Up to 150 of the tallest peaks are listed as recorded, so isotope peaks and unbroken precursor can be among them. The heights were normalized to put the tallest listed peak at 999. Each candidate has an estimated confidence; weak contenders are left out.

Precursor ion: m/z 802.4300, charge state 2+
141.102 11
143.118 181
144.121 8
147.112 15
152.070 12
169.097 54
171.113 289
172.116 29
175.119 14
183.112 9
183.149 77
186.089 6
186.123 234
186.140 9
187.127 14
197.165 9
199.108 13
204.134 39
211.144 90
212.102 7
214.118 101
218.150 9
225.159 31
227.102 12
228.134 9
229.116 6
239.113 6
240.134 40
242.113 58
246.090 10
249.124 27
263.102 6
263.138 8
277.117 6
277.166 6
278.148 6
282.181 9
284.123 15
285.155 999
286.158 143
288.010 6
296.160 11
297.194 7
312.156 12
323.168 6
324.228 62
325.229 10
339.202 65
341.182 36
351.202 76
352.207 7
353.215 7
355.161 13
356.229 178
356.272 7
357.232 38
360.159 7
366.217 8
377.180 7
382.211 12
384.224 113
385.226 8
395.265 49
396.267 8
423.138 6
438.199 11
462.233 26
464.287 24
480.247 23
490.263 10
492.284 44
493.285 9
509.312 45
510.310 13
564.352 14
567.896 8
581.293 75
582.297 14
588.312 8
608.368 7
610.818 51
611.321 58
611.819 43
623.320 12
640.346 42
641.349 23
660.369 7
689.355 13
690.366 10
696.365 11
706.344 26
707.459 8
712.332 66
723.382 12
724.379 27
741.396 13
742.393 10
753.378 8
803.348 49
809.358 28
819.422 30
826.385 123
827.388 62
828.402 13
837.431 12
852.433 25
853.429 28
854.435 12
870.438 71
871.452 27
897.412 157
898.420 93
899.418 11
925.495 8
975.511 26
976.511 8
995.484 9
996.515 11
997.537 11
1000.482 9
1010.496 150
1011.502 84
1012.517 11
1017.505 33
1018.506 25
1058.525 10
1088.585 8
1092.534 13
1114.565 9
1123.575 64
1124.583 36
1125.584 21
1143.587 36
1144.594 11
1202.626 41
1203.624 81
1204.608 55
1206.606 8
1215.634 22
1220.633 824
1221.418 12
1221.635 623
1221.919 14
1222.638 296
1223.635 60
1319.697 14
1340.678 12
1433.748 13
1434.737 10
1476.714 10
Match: AVNVPLLANMTEFGK (99%)
PTMs: none; Formula: C72H118N18O21S; Theoretical neutral mass: 1602.8440 Da; Mass error: +0.9 ppm; Explained intensity: 75%; Bonds covered: 12 of 14; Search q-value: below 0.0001; Source protein: Methylisocitrate lyase (B9G79_06765, A0A1Z3N732); Precursor neutral mass: 1602.845 Da
Ion assignments: 285.16 (b(3)) | 1220.63 (y(11)) | 1221.64 (y(11) isotope) | 1222.64 (y(11) 2nd isotope) | 171.11 (b(2)) | 186.12 (y(2)-H2O) | 143.12 (a(2)) | 356.23 (a(4)) | 897.41 (y(8)) | 1010.50 (y(9)) | 286.16 (b(3) isotope) | 384.22 (b(4)) | 214.12 (int(VN)) | 898.42 (y(8) isotope) | 211.14 (int(PL)) | 1011.50 (y(9) isotope) | 183.15 (int(PL-CO)) | 351.20 (y(3)) | 581.29 (y(5)) | 712.33 (y(6)) | 1123.58 (y(10)) | 324.23 (int(PLL)) | 1223.64 (y(11) 3rd isotope) | 611.32 (y(11)²⁺ isotope) | 610.82 (y(11)²⁺) | 395.27 (int(PLLA)) | 611.82 (y(11)²⁺ 2nd isotope) | 640.35 (int(PLLANM)) | 1202.63 (y(11)-H2O) | 204.13 (y(2)) | 357.23 (a(4) isotope) | 1124.58 (y(10) isotope) | 172.12 (b(2) isotope) | 462.23 (y(4)-H2O) | 480.25 (y(4)) | 641.35 (int(PLLANM) isotope) | 1125.58 (y(10) 2nd isotope) | 147.11 (y(1)) | 582.30 (y(5) isotope) | 187.13 (y(2)-H2O isotope) | 1319.70 (y(12)) | 1433.75 (y(13)) | 899.42 (y(8) 2nd isotope) | 325.23 (int(PLL) isotope) | 246.09 (int(NM)) | 144.12 (a(2) isotope) | 385.23 (b(4) isotope) | 366.22 (b(4)-H2O) | 396.27 (int(PLLA) isotope) | 352.21 (y(3) isotope) | 186.09 (int(AN))
Probable co-eluting peptide: EFPEGATPVDFAFAVHTELGNR/3 at m/z 802.06, with 175.12 (y(1)) | 277.12 (b(2)) | 588.31 (y(5)) | 689.36 (y(6)) | 996.52 (y(9)) | 1143.59 (y(10)) | 1476.71 (y(13))

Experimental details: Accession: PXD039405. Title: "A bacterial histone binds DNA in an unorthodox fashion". Sample conditions: organism: Bdellovibrio bacteriovorus; material: cells; extract: whole cell extract; method: Q Exactive, HCD, 120 min gradient. The proteins were cleaved with trypsin. The fragmentation method was HCD.